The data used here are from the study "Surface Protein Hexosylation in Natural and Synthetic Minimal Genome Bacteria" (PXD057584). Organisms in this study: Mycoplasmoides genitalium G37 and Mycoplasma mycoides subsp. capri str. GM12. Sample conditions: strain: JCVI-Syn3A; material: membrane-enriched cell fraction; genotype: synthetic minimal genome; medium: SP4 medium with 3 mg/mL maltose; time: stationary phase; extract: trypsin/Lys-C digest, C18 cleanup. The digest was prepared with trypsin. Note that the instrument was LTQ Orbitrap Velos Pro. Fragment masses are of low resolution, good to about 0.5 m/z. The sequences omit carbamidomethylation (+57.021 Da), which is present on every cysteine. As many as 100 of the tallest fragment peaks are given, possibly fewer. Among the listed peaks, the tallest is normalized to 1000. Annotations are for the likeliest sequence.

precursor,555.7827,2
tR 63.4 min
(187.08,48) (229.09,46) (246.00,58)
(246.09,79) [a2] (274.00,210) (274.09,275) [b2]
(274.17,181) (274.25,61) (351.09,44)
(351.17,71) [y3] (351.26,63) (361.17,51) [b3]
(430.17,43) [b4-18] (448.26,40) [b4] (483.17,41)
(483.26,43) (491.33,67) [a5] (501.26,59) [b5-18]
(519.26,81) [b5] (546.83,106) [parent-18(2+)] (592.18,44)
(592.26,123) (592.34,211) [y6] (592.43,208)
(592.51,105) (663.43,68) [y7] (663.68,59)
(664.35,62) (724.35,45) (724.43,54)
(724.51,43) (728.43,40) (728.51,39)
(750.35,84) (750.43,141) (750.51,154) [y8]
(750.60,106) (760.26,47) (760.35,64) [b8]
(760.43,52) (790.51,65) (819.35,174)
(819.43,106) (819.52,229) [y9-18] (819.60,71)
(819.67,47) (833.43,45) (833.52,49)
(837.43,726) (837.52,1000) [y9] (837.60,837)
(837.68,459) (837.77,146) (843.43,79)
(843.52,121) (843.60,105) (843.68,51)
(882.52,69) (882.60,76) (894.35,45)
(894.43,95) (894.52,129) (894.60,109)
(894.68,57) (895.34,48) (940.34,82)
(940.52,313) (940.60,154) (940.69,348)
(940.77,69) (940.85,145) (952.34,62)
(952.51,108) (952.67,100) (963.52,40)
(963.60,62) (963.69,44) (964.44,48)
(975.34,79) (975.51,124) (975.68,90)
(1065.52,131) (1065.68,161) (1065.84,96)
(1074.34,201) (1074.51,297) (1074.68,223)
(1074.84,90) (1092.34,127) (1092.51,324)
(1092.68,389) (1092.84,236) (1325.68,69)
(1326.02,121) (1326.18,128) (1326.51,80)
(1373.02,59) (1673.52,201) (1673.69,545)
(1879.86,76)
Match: SWSSAGAIGFK
Confidence: good
Formula: C51H75N13O15
Monoisotopic mass: 1109.5506 Da
Precursor error: +0.3 ppm
Intensity explained: 19%
Backbone bonds with an ion: 5 of 10
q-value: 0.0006
Measured neutral mass: 1109.551 Da
Peptide ends: one end was not made by the enzyme